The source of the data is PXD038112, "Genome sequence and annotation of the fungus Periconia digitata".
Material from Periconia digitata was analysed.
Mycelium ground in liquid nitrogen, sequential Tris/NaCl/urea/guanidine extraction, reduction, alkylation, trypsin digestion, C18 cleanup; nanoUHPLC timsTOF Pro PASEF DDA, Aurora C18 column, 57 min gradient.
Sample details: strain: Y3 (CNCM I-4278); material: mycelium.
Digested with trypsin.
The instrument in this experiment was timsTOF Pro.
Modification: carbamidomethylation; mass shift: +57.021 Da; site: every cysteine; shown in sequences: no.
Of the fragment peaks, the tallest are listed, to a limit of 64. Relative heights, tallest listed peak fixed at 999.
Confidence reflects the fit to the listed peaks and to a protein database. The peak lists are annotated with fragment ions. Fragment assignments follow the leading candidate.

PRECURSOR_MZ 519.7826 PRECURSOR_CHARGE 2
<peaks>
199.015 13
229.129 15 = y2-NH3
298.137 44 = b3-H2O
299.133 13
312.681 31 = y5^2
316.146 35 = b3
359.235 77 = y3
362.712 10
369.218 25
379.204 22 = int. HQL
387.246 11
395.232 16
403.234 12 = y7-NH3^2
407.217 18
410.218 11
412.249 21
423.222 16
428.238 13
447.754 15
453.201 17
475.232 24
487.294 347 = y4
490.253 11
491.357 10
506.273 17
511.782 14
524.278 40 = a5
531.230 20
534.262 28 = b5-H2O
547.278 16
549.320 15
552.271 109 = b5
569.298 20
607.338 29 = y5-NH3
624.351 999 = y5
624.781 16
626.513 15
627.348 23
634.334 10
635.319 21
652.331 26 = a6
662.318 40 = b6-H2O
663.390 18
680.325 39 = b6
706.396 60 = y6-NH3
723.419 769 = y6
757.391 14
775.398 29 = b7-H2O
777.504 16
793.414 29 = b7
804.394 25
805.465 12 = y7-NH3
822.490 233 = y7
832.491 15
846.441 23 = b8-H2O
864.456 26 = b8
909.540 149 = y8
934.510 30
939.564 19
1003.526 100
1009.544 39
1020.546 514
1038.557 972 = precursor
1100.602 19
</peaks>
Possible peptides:
* ESVVHQLAR (99%)
Mods: none
Monoisotopic mass: 1037.5618 Da
Precursor error: -10.7 ppm
Explained intensity: 77%
Cleavages seen: 8 of 8
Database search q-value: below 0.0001
Source protein: ABC transporter domain-containing protein (PDIGIT_LOCUS3732, A0A9W4U8C4)
Protein's organism: Periconia digitata
Measured neutral mass: 1037.551 Da
Stretches of unproven order: none